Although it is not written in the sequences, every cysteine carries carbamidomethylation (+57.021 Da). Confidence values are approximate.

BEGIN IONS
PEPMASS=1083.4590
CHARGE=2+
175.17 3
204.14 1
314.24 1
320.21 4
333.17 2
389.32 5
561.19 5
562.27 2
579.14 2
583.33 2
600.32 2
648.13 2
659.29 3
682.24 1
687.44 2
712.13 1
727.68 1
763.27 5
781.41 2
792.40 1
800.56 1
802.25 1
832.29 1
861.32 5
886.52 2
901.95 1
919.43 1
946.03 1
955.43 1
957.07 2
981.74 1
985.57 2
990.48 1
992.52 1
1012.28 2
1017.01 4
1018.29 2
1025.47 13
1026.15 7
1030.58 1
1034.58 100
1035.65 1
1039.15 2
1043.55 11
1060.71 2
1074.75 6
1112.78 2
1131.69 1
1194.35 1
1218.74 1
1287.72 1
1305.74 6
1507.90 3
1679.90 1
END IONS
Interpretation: RYS(+79.97)GDSDSSASSAQSGPLGTR [90%] / RYSGDS(+79.97)DSSASSAQSGPLGTR [5%]
Too few site-determining ions to place the modification firmly.
Formula: C82H133N28O39P
Calculated monoisotopic mass: 2164.9022 Da
Explained intensity: 70%
Backbone bonds with an ion: 7 of 20
Source protein: GAS2-like protein 1 (GAS2L1, Q99501)
Position in protein: 350-370
Residues the ladder does not order: R1-Y2, S3-D5, S6-D7, S8-S12, A13-Q14, G16-T20
Fragment ions for the leading candidate: 175.17 (y(1)+ +R), 600.32 (y(6)+), 687.44 (y(7)+ +S), 886.52 (y(9)+ +AQ), 1305.74 (y(14)+), 1507.90 (y(16)+ +SD), 320.21 (b(2)+ +RY), 659.29 (b(5)+ +S(+79.97)GD), 861.32 (b(7)+ +SD), 583.33 (y(6)-NH3+), 1043.55 (y(11)-NH3+), 389.32 (b(3)-H3PO4+), 561.19 (b(5)-H3PO4+), 763.27 (b(7)-H3PO4+), 1034.58 (p-H3PO4++), 1074.75 (p-H2O++), 562.27 (b(5)-H3PO4+ M+1)

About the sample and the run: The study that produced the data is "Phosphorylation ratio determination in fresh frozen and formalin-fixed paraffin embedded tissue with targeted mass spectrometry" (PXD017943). Sample from Homo sapiens. Sample conditions: material: fresh frozen brain tissue; clinical group: glioblastoma multiforme. The mass spectrometer used for acquisition was Orbitrap Fusion Lumos. Fragments were measured at unit resolution, so match them within 0.5 m/z.